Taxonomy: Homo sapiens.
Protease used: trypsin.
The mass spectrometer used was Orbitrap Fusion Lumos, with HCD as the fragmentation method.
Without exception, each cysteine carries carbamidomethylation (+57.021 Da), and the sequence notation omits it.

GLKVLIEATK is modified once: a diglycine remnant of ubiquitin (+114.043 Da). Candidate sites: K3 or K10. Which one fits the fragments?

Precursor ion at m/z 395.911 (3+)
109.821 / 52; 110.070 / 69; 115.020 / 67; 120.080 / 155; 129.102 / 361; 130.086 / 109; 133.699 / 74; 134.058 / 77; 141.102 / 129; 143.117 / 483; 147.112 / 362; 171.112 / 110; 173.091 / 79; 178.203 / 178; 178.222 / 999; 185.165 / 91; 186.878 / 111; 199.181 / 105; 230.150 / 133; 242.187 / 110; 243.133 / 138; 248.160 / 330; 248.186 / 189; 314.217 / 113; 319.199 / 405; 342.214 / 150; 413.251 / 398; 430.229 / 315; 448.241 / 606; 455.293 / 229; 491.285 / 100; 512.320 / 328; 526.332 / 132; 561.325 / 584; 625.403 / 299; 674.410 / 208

The modified site is K3, giving GLK(+114.04)VLIEATK. The ion evidence from y3 at 319.199, y4 at 448.241 and y5 at 561.325 matches a modified K3 and not a modification on K10.

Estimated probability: 99%
Annotation: 147.11 y1; 248.16 y2; 319.20 y3; 448.24 y4; 561.33 y5; 674.41 y6; 171.11 b2; 413.25 b3; 512.32 b4; 625.40 b5; 129.10 y1-H2O; 130.09 y1-NH3; 230.15 y2-H2O; 430.23 y4-H2O; 143.12 a2; 173.09 internal AT; 243.13 internal IE; 314.22 internal K(+114.04)V-CO; 342.21 internal K(+114.04)V